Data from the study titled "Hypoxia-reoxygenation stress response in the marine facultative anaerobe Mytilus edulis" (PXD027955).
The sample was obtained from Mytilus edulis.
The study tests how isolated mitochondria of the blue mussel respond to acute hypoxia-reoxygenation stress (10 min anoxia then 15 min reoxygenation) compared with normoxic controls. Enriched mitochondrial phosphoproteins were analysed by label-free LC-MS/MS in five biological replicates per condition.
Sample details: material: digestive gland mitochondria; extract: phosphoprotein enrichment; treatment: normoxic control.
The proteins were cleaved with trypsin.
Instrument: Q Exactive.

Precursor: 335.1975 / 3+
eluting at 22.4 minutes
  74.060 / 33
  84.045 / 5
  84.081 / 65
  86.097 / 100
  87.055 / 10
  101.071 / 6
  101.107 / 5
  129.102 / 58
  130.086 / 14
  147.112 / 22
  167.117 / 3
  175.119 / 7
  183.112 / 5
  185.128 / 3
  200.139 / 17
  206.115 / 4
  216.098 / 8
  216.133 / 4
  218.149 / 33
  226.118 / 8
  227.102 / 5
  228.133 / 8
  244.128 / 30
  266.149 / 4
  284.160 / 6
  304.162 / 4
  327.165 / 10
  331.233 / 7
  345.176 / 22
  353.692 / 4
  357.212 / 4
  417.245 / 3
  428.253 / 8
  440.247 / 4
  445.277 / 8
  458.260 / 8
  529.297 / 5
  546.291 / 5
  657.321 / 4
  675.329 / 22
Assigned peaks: 147.112 = y1 | 74.060 = y1++ | 218.149 = y2 | 331.233 = y3 | 445.277 = y4 | 244.128 = b2 | 345.176 = b3 | 458.260 = b4 | 129.102 = y1-H2O | 130.086 = y1-NH3 | 200.139 = y2-H2O | 428.253 = y4-NH3 | 529.297 = y5-NH3 | 226.118 = b2-H2O | 227.102 = b2-NH3 | 327.165 = b3-H2O | 440.247 = b4-H2O | 101.107 = a1 | 216.133 = a2 | 185.128 = internal IA | 216.098 = internal TN | 228.133 = internal NI | 84.081 = immonium K-NH3 | 86.097 = immonium L/I | 87.055 = immonium N
Proposed peptides:
#1 KDTLTNIAK (0.99)
Modified residues: none | Chemical formula: C43H78N12O15 | Error: -0.3 ppm | Bonds covered: 7 of 8 | Source protein: Oligomycin sensitivity conferral protein (MEDL_12134, A0A8S3QNZ0) | Precursor neutral mass: 1002.571 Da